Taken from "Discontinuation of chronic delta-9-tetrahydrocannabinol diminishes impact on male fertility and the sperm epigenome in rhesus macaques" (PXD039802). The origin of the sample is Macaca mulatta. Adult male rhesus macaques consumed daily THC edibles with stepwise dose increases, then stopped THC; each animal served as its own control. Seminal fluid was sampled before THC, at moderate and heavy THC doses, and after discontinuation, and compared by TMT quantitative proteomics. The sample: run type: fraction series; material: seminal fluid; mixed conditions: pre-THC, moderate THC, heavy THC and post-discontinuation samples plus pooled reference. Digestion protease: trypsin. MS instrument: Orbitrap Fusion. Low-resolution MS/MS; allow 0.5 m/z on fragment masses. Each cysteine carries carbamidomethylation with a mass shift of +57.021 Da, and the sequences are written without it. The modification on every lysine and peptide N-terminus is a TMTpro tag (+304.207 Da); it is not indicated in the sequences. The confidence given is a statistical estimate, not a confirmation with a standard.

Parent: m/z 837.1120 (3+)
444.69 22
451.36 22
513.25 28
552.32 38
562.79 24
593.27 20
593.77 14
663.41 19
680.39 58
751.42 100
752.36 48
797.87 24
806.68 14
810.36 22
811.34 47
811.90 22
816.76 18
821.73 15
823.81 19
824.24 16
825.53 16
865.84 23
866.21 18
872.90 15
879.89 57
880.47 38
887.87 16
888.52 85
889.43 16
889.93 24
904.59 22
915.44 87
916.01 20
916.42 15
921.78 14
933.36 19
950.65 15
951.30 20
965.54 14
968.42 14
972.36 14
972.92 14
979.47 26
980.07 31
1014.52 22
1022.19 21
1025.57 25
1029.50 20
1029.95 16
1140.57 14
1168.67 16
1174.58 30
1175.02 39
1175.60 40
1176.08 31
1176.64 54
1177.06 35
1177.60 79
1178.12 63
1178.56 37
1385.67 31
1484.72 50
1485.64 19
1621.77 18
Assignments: 444.69: y5++, 451.36: y1, 513.25: y6++, 552.32: y2, 562.79: y7++, 680.39: y3, 751.42: y4, 797.87: y12++, 811.34: b11++, 879.89: b12++ or y13++, 888.52: y5, 889.43: y5 M+1, 915.44: b4 or b13++, 972.36: y14++, 979.47: b14++, 1014.52: b5, 1025.57: y6, 1029.50: y15++, 1385.67: b9, 1484.72: b10, 1485.64: b10 M+1, 1621.77: b11
Call: FNWYVNGAEVHHAQTK (firm)
Calculated monoisotopic mass: 2508.3159 Da
Error: -0.7 ppm
Bond coverage: 11 of 15
Precursor neutral mass: 2508.314 Da